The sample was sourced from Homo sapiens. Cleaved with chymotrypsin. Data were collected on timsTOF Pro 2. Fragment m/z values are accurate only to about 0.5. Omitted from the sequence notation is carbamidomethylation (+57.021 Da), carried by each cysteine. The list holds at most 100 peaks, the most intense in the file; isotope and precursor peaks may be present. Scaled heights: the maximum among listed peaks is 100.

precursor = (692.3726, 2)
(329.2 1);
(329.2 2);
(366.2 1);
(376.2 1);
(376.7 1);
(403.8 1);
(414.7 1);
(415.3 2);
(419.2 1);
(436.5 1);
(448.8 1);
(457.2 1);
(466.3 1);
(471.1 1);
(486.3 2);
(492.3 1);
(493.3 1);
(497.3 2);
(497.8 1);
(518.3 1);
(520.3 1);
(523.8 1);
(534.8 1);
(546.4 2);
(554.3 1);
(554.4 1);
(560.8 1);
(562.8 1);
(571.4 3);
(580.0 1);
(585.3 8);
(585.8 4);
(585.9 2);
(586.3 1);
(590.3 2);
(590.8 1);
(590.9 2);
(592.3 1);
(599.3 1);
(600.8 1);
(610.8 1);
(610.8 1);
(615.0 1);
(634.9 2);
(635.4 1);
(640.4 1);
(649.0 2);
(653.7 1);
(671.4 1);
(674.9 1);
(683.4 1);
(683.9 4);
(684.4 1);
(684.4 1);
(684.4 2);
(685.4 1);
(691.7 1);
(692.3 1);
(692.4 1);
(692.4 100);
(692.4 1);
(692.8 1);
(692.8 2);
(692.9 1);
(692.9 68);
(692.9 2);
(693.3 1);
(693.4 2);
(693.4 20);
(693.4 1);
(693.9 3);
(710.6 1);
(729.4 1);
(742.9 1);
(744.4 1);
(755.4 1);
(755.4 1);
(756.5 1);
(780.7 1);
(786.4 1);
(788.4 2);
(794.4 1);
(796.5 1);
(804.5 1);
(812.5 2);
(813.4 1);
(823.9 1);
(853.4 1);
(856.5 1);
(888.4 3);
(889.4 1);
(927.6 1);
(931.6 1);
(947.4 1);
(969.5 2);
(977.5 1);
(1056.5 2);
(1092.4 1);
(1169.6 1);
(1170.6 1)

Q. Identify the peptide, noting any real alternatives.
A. DVGGQDKIRPLW
Probability correct: 0.99

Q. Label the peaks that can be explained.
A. 585.3 [y(10)++], 571.4 [y(4)], 329.2 [b(4)], 812.5 [y(6)], 415.3 [y(3)], 969.5 [b(9)], 684.4 [y(5)], 1169.6 [y(10)], 927.6 [y(7)], 1170.6 [y(10) iso1], 457.2 [b(5)]